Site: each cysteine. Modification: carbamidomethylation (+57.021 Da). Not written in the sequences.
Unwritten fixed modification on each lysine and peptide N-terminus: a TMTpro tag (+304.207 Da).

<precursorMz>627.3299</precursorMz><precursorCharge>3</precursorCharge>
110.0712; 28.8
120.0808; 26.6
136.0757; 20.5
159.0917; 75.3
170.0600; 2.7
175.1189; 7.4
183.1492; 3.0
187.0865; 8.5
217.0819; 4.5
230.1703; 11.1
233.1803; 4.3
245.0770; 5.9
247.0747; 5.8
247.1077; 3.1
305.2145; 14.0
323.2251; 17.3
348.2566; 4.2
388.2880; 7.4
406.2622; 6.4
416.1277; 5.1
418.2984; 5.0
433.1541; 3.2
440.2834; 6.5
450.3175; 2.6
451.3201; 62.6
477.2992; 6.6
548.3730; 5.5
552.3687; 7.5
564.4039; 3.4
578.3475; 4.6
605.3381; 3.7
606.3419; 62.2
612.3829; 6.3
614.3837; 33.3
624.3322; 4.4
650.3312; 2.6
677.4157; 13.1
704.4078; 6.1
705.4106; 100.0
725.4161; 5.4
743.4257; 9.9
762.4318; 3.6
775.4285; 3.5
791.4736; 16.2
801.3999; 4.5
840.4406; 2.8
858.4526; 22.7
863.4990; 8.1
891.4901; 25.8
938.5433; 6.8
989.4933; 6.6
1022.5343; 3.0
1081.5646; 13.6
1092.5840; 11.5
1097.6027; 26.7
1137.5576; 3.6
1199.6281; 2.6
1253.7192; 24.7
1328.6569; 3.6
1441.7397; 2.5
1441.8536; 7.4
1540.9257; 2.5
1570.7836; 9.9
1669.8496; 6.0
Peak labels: 136.0757 -> immonium Y; 159.0917 -> immonium W; 217.0819 -> DE-28 internal; 245.0770 -> DE internal; 247.0747 -> MD internal; 305.2145 -> tag ion; 406.2622 -> b1; 433.1541 -> WMD internal; 451.3201 -> y1; 477.2992 -> b2; 578.3475 -> a3; 606.3419 -> b3; 614.3837 -> y2; 677.4157 -> a4; 705.4106 -> b4; 725.4161 -> y3-18; 743.4257 -> y3; 840.4406 -> y4-18; 858.4526 -> y4; 863.4990 -> a5; 891.4901 -> b5; 989.4933 -> y5; 1022.5343 -> b6; 1137.5576 -> b7
Top candidate: TAEVWMDEYK 0.99
Modified residues: only the fixed ones
Elemental formula: C73[13C]14H132N14[15N]4O25S
Theoretical neutral mass: 1878.9683 Da
Error: -0.2 ppm
Cleavages seen: 9 of 9
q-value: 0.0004
Measured neutral mass: 1878.968 Da
Stretches of unproven order: none

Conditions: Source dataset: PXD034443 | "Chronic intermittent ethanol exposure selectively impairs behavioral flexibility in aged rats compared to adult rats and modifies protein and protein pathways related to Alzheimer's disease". Sample: Rattus norvegicus. Experimental condition: material: hippocampus; time: young adult (8 weeks old at start); tmt mix: ethanol gavage and water gavage rats; fraction: 20. Protein cleavage by trypsin. Instrument | Q Exactive HF.